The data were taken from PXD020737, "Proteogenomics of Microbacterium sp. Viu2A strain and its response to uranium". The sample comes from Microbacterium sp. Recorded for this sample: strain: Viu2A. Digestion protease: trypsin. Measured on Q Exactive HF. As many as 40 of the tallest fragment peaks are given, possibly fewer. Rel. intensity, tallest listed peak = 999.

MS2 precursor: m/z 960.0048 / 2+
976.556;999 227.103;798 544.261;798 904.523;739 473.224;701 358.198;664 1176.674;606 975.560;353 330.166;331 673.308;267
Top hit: (ac)-TTIDAEATVAPLEFAVTK [0.90]
Modifications: acetylation on the N-terminus | Chemical formula: C86H139N19O30 | Calculated mass: 1917.9935 Da | Explained intensity: 74% | Bonds covered: 6 of 17 | Order not fixed by the main ion series: T1-I3, A7-V9, P11-K18
Marked peaks: b(2)-H2O at 227.103, int TID at 330.166, b(3) at 358.198, b(4) at 473.224, b(5) at 544.261, b(6) at 673.308, y(8) at 904.523, y(9) at 975.560